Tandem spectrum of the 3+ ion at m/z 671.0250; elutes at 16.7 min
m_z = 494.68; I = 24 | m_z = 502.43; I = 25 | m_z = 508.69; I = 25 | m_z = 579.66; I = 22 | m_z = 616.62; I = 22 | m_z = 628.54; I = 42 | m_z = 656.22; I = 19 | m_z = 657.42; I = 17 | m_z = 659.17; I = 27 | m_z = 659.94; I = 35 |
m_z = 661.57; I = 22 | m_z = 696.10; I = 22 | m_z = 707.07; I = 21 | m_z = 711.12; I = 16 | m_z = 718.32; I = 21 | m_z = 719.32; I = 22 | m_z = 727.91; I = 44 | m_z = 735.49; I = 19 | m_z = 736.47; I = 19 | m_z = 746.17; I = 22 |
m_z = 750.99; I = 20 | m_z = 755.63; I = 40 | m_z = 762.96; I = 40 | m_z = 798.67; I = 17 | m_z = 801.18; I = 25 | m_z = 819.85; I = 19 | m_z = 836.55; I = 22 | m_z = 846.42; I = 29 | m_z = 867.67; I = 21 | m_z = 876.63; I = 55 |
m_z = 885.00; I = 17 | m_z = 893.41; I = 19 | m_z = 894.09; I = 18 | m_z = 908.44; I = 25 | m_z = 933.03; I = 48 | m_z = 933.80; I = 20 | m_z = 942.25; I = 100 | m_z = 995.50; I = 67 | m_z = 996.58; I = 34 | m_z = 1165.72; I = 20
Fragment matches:
ion	m/z
y4	502.43
y7	908.44
y8	995.50
y10	1165.72
y13(2+)	719.32
y14(2+)	801.18
y15(2+)	836.55
y16(2+)	893.41
y17(2+)	942.25
y17(3+)	628.54
b7	718.32
b8	846.42
b10(2+)	508.69
b14(2+)	755.63
b15(2+)	819.85
b16(2+)	876.63
b17(2+)	933.03
b16-H2O(2+)	867.67
y8 iso1	996.58
Possible peptides:
#1 KPNAYSGKGISYQDEILK: 99%
Modifications: none
Molecular formula: C90H143N23O29
Calculated mass: 2010.0422 Da
Mass error: +5.4 ppm
Matched intensity: 58%
Protein: 50S ribosomal protein L6 (rplF, Q4AAF5)
Organism: Mesomycoplasma hyopneumoniae
Neutral mass: 2010.053 Da

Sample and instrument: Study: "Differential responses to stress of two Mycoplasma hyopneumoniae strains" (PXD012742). The study covers Mesomycoplasma hyopneumoniae J and Mesomycoplasma hyopneumoniae 7448. The digest was prepared with trypsin. Fragmentation: CID; instrument: LTQ Orbitrap Elite. The fragment scans are low resolution (about ±0.5 m/z).